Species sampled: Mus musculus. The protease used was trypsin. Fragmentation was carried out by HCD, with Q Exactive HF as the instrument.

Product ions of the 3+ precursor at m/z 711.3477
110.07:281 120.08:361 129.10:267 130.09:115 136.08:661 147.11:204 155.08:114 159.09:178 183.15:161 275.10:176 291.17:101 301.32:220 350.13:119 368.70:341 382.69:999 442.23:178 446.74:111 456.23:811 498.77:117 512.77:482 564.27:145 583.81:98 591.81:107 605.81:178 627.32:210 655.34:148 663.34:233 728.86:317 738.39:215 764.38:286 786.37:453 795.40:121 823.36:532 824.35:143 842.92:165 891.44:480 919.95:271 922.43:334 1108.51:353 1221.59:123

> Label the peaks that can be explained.
147.11 y1 | 291.17 y3 | 823.36 y8 | 922.43 y9 | 1108.51 y10 | 1221.59 y11 | 627.32 b6 | 764.38 b7 | 382.69 b7++ | 456.23 b8++ | 512.77 b9++ | 605.81 b10++ | 655.34 b11++ | 129.10 y1-H2O | 130.09 y1-NH3 | 110.07 immonium H | 120.08 immonium F | 159.09 immonium W

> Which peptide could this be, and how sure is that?
RADQVGHFLWVGSDSWGSK (secure)

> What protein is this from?
Metabotropic glutamate receptor 7 (Grm7, Q68ED2), residues 301 to 319.

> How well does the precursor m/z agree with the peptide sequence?
The calculated m/z is 711.3485, so the error is -1.1 ppm.

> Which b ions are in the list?
b6, b7, b8, b9, b10 and b11.

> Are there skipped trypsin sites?
Uncut after R1; total 1.